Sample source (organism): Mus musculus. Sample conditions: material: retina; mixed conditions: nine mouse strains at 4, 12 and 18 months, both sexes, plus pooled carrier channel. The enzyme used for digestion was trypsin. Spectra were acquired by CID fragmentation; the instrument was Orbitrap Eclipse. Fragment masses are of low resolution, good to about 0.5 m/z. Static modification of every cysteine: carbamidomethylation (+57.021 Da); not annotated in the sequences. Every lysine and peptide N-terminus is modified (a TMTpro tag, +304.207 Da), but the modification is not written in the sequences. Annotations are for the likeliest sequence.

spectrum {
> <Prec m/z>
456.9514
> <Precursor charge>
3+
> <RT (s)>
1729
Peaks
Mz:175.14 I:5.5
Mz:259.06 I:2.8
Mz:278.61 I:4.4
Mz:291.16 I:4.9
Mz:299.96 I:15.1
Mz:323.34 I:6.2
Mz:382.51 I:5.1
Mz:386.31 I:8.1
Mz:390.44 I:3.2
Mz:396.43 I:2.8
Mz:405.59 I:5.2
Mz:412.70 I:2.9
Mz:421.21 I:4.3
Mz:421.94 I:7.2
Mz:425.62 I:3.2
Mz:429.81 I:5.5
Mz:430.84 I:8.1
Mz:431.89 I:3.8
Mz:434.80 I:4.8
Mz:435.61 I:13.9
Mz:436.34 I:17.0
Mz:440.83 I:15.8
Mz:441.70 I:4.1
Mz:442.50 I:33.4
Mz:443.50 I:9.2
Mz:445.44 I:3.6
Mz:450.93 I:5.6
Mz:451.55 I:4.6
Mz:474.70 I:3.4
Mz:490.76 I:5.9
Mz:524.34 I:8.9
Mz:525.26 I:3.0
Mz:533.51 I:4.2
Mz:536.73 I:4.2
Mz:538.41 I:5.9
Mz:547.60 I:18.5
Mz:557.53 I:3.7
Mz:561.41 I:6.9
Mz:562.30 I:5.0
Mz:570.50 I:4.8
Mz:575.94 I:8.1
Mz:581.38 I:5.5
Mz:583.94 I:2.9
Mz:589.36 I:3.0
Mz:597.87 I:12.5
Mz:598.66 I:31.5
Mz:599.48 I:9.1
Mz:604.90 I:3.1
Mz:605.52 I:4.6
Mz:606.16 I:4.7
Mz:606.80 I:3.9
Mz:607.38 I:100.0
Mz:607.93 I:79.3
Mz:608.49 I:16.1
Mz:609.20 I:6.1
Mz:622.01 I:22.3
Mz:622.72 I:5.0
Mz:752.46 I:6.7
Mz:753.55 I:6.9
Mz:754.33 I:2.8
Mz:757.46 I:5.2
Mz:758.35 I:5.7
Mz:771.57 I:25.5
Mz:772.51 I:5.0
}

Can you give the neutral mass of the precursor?
The m/z less the proton mass (1.00728), all multiplied by 3, is 1367.832 Da.

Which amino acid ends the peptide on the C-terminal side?
It is arginine (R).

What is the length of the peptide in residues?
Number of residues: 9.

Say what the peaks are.
y5 (561.41), y7 +PL (771.57), y7²⁺ (386.31), b1 +H (442.50), b2²⁺ +R (299.96), b7²⁺ (547.60), b8²⁺ +T (597.87), a2 (570.50), b1 13C (443.50), y7 13C (772.51)

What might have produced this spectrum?
HRPLATITR
Reliability: fairly high
Competing matches: none found

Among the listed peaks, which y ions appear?
y5 and y7.

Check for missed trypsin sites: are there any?
Missed cleavages: none.

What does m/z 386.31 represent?
The peak at m/z 386.31 comes from y7²⁺, that is, the last 7 residues (PLATITR), charge 2+.